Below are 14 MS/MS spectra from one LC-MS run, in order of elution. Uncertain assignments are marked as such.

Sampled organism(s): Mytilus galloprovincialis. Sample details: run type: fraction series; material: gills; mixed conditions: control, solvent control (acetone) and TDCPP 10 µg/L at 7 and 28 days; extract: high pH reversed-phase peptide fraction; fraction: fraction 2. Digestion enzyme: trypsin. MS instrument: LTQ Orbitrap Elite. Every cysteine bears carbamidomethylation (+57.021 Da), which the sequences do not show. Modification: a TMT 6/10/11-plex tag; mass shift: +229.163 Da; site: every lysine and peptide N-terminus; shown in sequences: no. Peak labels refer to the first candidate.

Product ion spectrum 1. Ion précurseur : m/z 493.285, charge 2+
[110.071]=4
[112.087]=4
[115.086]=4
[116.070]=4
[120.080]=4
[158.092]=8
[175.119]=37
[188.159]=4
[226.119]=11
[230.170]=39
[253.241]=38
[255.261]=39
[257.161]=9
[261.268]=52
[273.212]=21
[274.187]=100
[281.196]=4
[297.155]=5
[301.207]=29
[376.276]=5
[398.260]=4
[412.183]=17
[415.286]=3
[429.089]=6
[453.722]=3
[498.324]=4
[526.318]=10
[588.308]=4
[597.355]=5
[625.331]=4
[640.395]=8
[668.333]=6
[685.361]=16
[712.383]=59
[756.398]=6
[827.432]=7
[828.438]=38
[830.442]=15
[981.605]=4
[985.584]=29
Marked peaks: 175.119 -> y1 +R, 274.187 -> y2 +V, 588.308 -> y5 +QAD, 685.361 -> y6 +P, 301.207 -> b1 +A, 398.260 -> b2 +P, 526.318 -> b3 +Q, 597.355 -> b4 +A, 712.383 -> b5 +D, 158.092 -> y1-17, 257.161 -> y2-17, 668.333 -> y6-17, 273.212 -> a1, 498.324 -> a3, 226.119 -> internal-PQ, 297.155 -> internal-PQA, 412.183 -> internal-PQAD, 112.087 -> immonium R-17, 230.170 -> whole tag
Potential peptides:
  APQADVR - 90%

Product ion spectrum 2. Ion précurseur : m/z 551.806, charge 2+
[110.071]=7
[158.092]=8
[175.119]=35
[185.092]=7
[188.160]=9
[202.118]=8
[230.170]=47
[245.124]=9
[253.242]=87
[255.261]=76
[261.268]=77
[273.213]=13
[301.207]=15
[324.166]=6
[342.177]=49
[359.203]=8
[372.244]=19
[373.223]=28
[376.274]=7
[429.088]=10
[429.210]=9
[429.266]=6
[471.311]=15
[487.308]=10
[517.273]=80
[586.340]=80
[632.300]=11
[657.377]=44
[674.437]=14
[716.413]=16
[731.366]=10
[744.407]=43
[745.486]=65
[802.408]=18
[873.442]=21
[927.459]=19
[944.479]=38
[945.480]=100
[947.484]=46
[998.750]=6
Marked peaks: 175.119 -> y1 +R, 359.203 -> y3 +PS, 517.273 -> y5 +AS, 632.300 -> y6 +D, 731.366 -> y7 +V, 802.408 -> y8 +A, 301.207 -> b1 +A, 372.244 -> b2 +A, 471.311 -> b3 +V, 586.340 -> b4 +D, 657.377 -> b5 +A, 744.407 -> b6 +S, 158.092 -> y1-17, 245.124 -> y2-17, 342.177 -> y3-17, 429.210 -> y4-17, 273.213 -> a1, 716.413 -> a6, 230.170 -> whole tag
Potential peptides:
  AAVDASPSR - 98%

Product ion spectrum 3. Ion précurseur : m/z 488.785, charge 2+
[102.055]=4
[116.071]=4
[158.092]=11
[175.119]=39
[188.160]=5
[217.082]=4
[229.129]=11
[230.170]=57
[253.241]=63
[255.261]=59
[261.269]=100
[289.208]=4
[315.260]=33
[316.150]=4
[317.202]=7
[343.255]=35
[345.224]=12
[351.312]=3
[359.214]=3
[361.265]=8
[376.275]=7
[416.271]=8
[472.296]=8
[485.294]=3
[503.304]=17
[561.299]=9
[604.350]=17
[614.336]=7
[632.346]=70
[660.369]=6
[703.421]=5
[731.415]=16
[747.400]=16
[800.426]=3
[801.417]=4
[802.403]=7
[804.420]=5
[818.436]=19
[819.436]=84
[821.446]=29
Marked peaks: 175.119 -> y1 +R, 345.224 -> y3 +VA, 561.299 -> y5 +SE, 660.369 -> y6 +V, 317.202 -> b1 +S, 416.271 -> b2 +V, 503.304 -> b3 +S, 632.346 -> b4 +E, 731.415 -> b5 +V, 158.092 -> y1-17, 229.129 -> y2-17, 485.294 -> b3-18, 614.336 -> b4-18, 289.208 -> a1, 604.350 -> a4, 703.421 -> a5, 316.150 -> internal-VSE, 102.055 -> immonium E, 230.170 -> whole tag
Potential peptides:
  SVSEVAR - 90%

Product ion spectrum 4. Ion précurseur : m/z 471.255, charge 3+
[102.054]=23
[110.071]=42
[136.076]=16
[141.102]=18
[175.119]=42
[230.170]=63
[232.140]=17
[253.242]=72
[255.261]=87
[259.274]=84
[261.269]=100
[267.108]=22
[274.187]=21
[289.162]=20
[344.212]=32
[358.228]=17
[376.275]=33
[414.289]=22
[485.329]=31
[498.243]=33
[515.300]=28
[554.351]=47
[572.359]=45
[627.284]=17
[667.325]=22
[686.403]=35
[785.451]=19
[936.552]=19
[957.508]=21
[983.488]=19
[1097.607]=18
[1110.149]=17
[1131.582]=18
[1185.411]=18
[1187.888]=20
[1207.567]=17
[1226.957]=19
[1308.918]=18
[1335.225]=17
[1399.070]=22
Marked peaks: 175.119 -> y1 +R, 232.140 -> y2 +G, 498.243 -> y4 +HE, 627.284 -> y5 +E, 414.289 -> b2 +LA, 485.329 -> b3 +A, 572.359 -> b4 +S, 686.403 -> b5 +N, 554.351 -> b4-18, 102.054 -> immonium E, 110.071 -> immonium H, 230.170 -> whole tag
Potential peptides:
  LAASNVEHEGR - 98%

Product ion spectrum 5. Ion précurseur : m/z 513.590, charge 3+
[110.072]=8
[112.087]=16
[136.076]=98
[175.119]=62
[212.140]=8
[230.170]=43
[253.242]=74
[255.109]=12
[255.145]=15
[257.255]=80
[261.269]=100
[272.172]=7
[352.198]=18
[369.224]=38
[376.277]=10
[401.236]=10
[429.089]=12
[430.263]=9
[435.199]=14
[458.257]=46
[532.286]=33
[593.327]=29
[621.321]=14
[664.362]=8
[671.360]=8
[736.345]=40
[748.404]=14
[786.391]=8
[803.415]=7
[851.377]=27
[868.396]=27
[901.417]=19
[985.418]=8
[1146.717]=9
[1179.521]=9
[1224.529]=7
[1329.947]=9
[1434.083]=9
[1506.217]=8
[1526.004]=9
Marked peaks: 175.119 -> y1 +R, 272.172 -> y2 +P, 369.224 -> y3 +P, 532.286 -> y4 +Y, 803.415 -> y6 +DR, 401.236 -> b3 +GGG, 458.257 -> b4 +G, 621.321 -> b5 +Y, 736.345 -> b6 +D, 851.377 -> b7 +D, 255.145 -> y2-17, 352.198 -> y3-17, 671.360 -> y5-17, 786.391 -> y6-17, 901.417 -> y7-17, 430.263 -> a4, 593.327 -> a5, 435.199 -> internal-DRY, 112.087 -> immonium R-17, 136.076 -> immonium Y, 230.170 -> whole tag
Potential peptides:
  GGGGYDDRYPPR - 99%

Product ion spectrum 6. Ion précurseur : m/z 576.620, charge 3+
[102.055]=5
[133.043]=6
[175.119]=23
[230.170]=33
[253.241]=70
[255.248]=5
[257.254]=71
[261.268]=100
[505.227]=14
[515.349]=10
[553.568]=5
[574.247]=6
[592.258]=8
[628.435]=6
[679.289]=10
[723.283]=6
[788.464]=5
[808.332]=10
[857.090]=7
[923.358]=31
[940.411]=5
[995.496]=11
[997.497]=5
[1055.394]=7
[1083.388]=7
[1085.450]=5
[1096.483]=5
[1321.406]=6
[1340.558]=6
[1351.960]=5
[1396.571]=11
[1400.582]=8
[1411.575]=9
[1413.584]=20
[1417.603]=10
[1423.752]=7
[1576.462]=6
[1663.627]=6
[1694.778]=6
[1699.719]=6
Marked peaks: 175.119 -> y1 +R, 505.227 -> b2 +CD, 592.258 -> b3 +S, 679.289 -> b4 +S, 808.332 -> b5 +E, 923.358 -> b6 +D, 1083.388 -> b7 +C, 515.349 -> y2-17, 628.435 -> y3-17, 788.464 -> y4-17, 574.247 -> b3-18, 1055.394 -> a7, 102.055 -> immonium E, 133.043 -> immonium C(cam), 230.170 -> whole tag
Potential peptides:
  CDSSEDCLKR - 98%

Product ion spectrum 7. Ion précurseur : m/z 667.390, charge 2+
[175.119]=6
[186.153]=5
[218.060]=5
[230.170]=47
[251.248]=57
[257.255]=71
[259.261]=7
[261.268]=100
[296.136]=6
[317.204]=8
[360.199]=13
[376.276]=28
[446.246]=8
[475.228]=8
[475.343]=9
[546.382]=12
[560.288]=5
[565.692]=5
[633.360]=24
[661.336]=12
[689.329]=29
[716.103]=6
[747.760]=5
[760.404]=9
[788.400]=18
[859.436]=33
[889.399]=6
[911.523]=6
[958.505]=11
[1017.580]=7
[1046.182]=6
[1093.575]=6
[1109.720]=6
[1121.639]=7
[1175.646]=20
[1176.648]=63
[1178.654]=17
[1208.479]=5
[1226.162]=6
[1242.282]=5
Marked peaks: 376.276 -> y1 +K, 475.343 -> y2 +V, 546.382 -> y3 +A, 1017.580 -> y7, 317.204 -> b1 +S, 446.246 -> b2 +E, 560.288 -> b3 +N, 689.329 -> b4 +E, 788.400 -> b5 +V, 859.436 -> b6 +A, 958.505 -> b7 +V, 661.336 -> a4, 760.404 -> a5, 230.170 -> whole tag
Potential peptides:
  SENEVAVK - 95%

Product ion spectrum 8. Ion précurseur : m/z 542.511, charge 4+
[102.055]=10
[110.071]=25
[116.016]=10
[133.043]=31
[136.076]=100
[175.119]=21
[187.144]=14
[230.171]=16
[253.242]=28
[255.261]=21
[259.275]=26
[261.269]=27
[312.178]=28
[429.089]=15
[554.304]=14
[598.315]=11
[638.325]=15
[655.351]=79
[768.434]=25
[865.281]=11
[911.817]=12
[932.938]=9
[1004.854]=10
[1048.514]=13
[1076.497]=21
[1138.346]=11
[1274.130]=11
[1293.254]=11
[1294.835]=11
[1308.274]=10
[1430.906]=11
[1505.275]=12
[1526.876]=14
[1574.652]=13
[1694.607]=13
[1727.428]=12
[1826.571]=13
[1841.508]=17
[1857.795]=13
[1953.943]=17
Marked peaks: 175.119 -> y1 +R, 312.178 -> y2 +H, 554.304 -> y4 +IE, 655.351 -> y5 +T, 768.434 -> y6 +L, 1076.497 -> b7, 638.325 -> y5-17, 598.315 -> b3-17, 102.055 -> immonium E, 110.071 -> immonium H, 133.043 -> immonium C(cam), 136.076 -> immonium Y, 230.171 -> whole tag
Potential peptides:
  RNDATCECYLTIEHR - 90%

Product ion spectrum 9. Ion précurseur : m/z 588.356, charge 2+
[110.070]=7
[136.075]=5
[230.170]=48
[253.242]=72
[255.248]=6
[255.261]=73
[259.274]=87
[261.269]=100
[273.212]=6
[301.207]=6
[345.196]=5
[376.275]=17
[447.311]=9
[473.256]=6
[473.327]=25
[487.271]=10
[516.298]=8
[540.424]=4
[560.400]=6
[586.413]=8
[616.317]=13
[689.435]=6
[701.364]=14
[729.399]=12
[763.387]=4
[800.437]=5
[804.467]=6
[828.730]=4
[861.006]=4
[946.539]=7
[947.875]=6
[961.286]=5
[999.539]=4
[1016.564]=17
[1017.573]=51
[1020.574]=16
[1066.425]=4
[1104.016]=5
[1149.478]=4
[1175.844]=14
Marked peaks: 376.275 -> y1 +K, 447.311 -> y2 +A, 560.400 -> y3 +I, 689.435 -> y4 +E, 804.467 -> y5 +D, 301.207 -> b1 +A, 487.271 -> b3 +AD, 616.317 -> b4 +E, 729.399 -> b5 +I, 800.437 -> b6 +A, 273.212 -> a1, 230.170 -> whole tag
Potential peptides:
  AADEIAK - 90%

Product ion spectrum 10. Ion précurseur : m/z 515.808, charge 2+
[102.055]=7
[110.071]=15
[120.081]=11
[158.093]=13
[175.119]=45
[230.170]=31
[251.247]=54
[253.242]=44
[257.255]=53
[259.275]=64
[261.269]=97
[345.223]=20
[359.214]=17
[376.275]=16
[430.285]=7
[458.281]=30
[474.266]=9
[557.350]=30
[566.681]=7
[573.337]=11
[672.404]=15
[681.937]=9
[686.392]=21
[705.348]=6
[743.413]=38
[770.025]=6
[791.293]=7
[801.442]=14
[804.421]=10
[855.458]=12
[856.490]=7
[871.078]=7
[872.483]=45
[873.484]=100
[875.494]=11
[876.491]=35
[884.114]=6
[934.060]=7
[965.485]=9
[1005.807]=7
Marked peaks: 175.119 -> y1 +R, 345.223 -> y3 +GL, 474.266 -> y4 +E, 573.337 -> y5 +V, 672.404 -> y6 +V, 359.214 -> b1 +E, 458.281 -> b2 +V, 557.350 -> b3 +V, 686.392 -> b4 +E, 743.413 -> b5 +G, 856.490 -> b6 +L, 158.093 -> y1-17, 430.285 -> a2, 102.055 -> immonium E, 230.170 -> whole tag
Potential peptides:
  EVVEGLR - 90%

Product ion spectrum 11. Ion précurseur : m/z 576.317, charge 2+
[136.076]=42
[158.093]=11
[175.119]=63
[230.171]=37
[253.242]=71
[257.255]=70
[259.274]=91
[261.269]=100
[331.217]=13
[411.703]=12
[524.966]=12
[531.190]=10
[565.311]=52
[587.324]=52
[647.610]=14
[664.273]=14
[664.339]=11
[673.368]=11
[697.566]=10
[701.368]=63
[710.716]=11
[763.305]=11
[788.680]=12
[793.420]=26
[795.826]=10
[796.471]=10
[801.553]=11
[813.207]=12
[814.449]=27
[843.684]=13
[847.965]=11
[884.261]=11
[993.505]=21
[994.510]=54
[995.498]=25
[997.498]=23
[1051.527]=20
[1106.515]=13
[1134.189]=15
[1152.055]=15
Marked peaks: 175.119 -> y1 +R, 565.311 -> y4 +NLY, 793.420 -> y6 +ID, 587.324 -> b3 +EID, 701.368 -> b4 +N, 814.449 -> b5 +L, 158.093 -> y1-17, 331.217 -> a1, 673.368 -> a4, 136.076 -> immonium Y, 230.171 -> whole tag
Potential peptides:
  EIDNLYR - 75%

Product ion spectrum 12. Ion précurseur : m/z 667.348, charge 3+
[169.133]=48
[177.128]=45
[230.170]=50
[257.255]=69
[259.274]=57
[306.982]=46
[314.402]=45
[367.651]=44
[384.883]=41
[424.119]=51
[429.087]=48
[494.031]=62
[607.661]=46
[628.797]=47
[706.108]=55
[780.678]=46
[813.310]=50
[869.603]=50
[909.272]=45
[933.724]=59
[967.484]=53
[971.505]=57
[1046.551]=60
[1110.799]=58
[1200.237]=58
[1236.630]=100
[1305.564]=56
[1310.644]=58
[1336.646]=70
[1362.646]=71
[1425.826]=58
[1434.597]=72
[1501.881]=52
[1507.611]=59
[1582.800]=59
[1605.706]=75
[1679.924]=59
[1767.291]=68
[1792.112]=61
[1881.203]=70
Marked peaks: -
Potential peptides: unknown

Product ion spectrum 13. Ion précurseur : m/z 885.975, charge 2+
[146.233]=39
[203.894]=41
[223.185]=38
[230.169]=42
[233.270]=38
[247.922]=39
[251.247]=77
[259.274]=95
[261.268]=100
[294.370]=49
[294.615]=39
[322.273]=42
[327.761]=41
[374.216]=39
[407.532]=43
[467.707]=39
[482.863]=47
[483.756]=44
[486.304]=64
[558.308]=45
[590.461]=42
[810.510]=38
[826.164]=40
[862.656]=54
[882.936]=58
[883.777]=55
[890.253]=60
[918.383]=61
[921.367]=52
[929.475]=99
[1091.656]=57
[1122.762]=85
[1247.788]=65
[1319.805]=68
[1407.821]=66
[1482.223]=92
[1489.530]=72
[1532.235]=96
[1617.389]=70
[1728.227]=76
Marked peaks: 486.304 -> y4, 558.308 -> b3 +AEQ, 929.475 -> b6 +LEE, 230.169 -> whole tag
Potential peptides:
  AEQLEEIQDLTPR - 60%

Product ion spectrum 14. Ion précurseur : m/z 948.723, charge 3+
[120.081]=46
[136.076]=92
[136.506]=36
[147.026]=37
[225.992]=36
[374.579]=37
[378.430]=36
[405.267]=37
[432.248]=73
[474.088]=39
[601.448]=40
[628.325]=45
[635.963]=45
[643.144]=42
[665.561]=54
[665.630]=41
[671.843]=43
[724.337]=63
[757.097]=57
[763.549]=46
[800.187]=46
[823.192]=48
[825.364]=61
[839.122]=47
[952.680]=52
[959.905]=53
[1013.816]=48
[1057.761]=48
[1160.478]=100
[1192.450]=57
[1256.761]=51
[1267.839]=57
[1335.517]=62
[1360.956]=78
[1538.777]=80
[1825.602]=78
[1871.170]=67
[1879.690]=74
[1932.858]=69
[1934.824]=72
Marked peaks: 724.337 -> y7, 432.248 -> b2 +MA, 825.364 -> b5 +YDD, 1160.478 -> b8 +YGD, 120.081 -> immonium F, 136.076 -> immonium Y
Potential peptides:
  MAYDDYGDYGAFDDYESGYGQGR - 60%